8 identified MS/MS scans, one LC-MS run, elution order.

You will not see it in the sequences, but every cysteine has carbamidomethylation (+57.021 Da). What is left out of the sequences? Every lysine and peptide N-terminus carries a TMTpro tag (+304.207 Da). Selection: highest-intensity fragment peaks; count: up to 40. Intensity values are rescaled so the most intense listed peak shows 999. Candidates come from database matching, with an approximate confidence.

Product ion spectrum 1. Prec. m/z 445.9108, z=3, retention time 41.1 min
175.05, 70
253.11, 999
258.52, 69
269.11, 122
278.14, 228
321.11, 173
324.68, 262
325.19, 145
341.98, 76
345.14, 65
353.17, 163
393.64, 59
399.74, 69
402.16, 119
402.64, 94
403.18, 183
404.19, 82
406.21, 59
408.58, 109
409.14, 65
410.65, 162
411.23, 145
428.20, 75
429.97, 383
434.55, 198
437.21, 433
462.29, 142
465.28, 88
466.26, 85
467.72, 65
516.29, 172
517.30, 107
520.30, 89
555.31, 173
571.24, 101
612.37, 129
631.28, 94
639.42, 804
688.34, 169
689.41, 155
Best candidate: TNQGDIEVR
Chance of being right: 90%
Protein: Peptidyl-prolyl cis-trans isomerase (KY5_4089, A0A291QC88)
Peak labels:
175.05 → y1
258.52 → y4++
353.17 → b4++
399.74 → y7-H2O++
403.18 → y3
406.21 → b1
408.58 → y7++
410.65 → b5++
516.29 → y4
520.30 → b2
631.28 → y5
688.34 → y6

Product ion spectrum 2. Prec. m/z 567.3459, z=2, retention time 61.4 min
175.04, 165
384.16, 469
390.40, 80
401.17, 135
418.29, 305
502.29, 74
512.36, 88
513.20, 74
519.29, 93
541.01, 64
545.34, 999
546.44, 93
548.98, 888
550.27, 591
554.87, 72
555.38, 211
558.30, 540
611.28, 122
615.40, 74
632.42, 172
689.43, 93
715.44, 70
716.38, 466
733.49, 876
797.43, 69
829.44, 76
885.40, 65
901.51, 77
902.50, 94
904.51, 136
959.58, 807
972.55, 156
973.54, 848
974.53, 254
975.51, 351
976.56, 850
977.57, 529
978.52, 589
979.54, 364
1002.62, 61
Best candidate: LTLTPER
Chance of being right: 99%
Protein: Gamma-glutamyl phosphate reductase (proA, A0A291Q8B3)
Peak labels:
175.04 → y1
384.16 → y3-NH3
390.40 → a1
401.17 → y3
418.29 → b1
502.29 → y4
519.29 → b2
558.30 → parent-H2O++
632.42 → b3
715.44 → b4-H2O
716.38 → y6
733.49 → b4
959.58 → b6

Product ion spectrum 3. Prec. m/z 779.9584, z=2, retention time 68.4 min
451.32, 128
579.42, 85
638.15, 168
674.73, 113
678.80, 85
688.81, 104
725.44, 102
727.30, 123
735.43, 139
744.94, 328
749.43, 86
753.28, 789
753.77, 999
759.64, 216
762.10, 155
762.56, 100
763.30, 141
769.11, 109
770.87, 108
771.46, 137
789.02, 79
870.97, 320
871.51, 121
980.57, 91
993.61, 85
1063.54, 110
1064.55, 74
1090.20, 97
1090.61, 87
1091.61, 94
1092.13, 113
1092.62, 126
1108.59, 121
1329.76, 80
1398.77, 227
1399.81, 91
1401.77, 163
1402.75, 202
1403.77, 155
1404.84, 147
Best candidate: NFTEALQK
Chance of being right: 90%
Protein: Carbamoyl phosphate synthase large chain (carB, A0A291Q485)
Peak labels:
451.32 → y1
579.42 → y2
770.87 → parent-H2O++
980.57 → b6
993.61 → y6
1090.61 → b7-H2O
1091.61 → b7-NH3
1108.59 → b7

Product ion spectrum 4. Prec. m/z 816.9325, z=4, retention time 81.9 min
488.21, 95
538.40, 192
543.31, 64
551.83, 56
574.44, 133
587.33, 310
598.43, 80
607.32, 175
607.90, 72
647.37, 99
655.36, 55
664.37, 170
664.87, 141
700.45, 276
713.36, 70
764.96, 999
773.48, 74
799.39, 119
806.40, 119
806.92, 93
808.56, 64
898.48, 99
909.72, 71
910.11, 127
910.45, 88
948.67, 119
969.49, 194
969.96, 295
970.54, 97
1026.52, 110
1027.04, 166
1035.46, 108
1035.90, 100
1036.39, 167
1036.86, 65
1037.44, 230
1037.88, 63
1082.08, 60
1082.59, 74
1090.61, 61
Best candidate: GVLPGYGHQNPNDWGLGFEIRDSK
Chance of being right: 90%
Protein: Beta-lactamase class C penicillin binding protein (KY5_2462, A0A291Q6R9)
Peak labels:
538.40 → y2
543.31 → b8++
574.44 → b3
607.32 → b9++
664.37 → b10++
910.11 → b22+++
948.67 → b7
969.96 → y14++
1026.52 → y15++
1090.61 → y16++

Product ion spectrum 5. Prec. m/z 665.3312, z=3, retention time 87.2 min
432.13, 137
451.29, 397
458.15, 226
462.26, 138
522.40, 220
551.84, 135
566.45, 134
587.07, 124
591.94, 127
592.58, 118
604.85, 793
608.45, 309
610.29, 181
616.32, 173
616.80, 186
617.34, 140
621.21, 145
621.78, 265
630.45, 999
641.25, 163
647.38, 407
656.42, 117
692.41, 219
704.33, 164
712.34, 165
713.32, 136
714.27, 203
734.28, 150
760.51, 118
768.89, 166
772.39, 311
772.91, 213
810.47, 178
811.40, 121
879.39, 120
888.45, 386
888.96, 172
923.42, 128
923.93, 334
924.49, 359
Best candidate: QALSDGPTWFEPAAAE
Chance of being right: 90%
Protein: Putative MutT/NUDIX-family protein (KY5_0831c, A0A291Q296)
Peak labels:
458.15 → y5
587.07 → y6
704.33 → b4 or b10++
734.28 → y7
768.89 → b11++
888.45 → b14++
923.93 → b15++

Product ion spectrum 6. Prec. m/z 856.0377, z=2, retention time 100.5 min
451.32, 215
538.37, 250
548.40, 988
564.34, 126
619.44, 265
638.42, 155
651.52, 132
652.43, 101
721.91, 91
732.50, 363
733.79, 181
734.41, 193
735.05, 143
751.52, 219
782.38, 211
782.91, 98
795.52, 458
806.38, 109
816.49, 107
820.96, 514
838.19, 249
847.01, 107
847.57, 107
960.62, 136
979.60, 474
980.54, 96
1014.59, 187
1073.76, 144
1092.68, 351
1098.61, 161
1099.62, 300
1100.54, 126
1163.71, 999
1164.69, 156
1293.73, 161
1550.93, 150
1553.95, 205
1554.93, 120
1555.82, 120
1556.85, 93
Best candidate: LGYLLDLAPK
Chance of being right: 99%
Protein: DNA-directed RNA polymerase subunit beta' (rpoC, A0ABY3WDV2)
Peak labels:
451.32 → y1
548.40 → y2
619.44 → y3
638.42 → b3
732.50 → y4
734.41 → b4-NH3
751.52 → b4
847.01 → parent-H2O++
847.57 → y5
960.62 → y6
979.60 → b6
980.54 → b6 13C
1073.76 → y7
1092.68 → b7
1163.71 → b8
1164.69 → b8 13C
1293.73 → y9

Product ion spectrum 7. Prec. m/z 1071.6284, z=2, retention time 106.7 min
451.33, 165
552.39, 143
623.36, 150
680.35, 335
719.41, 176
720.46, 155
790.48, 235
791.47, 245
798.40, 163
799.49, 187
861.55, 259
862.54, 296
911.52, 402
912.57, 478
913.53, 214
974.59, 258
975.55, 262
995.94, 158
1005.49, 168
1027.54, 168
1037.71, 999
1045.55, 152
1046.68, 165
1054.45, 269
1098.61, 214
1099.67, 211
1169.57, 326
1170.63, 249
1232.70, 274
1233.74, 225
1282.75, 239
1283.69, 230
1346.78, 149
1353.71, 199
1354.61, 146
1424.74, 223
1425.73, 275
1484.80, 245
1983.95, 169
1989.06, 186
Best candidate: STLLAALAADLPAAEGVVR
Chance of being right: 90%
Protein: Heme ABC transporter, ATPase component HmuV (KY5_2272, A0A291Q674)
Peak labels:
719.41 → b4
790.48 → b5
798.40 → y8
861.55 → b6
911.52 → y9
974.59 → b7
1027.54 → b8-H2O
1045.55 → b8
1098.61 → b9-H2O
1484.80 → a13

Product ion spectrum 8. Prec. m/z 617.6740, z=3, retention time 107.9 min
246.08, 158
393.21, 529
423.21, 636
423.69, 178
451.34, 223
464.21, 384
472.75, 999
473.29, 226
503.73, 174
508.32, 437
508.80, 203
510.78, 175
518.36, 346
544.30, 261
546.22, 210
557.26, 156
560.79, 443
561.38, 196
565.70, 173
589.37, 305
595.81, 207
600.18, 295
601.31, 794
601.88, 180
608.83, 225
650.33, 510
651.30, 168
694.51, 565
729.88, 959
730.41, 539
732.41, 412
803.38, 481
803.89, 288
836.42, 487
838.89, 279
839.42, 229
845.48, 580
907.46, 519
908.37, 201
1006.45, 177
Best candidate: ADLAGIVADAWAFAR
Chance of being right: 99%
Protein: UDP-glucose 4-epimerase (KY5_3340c, A0A291Q9W8)
Peak labels:
246.08 → y2
393.21 → y3
464.21 → y4
472.75 → b7++
503.73 → y9++
508.32 → b8++
560.79 → y10++
565.70 → b9++
601.31 → b10++
650.33 → y5
651.30 → y5 13C
694.51 → b11++
729.88 → b12++
732.41 → b5
803.38 → b13++
836.42 → y7
838.89 → b14++
845.48 → b6
907.46 → y8
908.37 → y8 13C
1006.45 → y9

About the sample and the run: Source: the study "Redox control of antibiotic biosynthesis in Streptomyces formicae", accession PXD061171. Sample origin: Streptomyces formicae. Conditions of this sample: material: whole-cell biomass; medium: SFM agar; time: 5 days growth. Enzyme: trypsin. Note that the data were acquired on Orbitrap Eclipse with CID fragmentation. Fragment tolerance: 0.5 m/z.